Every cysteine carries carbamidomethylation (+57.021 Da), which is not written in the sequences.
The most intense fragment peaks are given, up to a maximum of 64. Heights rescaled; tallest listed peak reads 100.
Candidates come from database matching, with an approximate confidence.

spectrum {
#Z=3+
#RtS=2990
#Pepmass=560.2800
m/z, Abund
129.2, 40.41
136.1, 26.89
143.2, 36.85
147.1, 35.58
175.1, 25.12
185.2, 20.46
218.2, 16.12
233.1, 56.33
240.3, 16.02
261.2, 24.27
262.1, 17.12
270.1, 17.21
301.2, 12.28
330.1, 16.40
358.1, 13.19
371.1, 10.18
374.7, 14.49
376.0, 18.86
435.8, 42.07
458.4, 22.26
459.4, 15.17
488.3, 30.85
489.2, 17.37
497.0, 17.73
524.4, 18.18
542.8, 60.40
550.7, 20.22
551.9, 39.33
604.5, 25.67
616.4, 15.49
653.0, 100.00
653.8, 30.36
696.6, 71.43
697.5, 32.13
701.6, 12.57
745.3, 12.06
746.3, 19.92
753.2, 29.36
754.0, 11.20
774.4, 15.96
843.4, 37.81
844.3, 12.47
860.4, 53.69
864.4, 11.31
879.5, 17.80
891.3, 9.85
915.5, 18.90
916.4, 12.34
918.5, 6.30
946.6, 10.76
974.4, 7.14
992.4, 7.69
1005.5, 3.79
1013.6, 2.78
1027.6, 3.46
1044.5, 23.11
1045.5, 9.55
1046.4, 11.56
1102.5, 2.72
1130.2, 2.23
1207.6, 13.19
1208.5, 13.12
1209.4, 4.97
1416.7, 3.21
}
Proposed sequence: SSLSPYEGLEKPESR (very strong, 99%)
Modified residues: none; Calculated mass: 1677.8210 Da; Intensity explained: 40%; Cleavages seen: 10 of 14; Protein's organism: Danio rerio; Precursor neutral mass: 1677.818 Da; Order taken from the database: S1-L3, G8-L9, P12-E13
Marked peaks: 136.1 is imm. Y; 147.1 is a2; 175.1 is y1; 262.1 is y2; 270.1 is b3-H2O; 435.8 is y11^3; 458.4 is y8^2; 488.3 is y4; 604.5 is y10^2; 616.4 is y5; 653.0 is y11^2; 696.6 is y12^2; 745.3 is y6; 753.2 is y13^2 or b14^2; 915.5 is y8; 916.4 is y8 13C; 1027.6 is y9-NH3; 1044.5 is y9; 1045.5 is y9 13C; 1207.6 is y10

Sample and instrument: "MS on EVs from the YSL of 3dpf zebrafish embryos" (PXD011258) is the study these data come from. Organism of origin: Danio rerio. The sample: material: extracellular vesicles. Enzymatic digestion was performed using trypsin. Instrument and fragmentation method: LTQ Orbitrap, HCD. Low-resolution MS/MS; allow 0.5 m/z on fragment masses.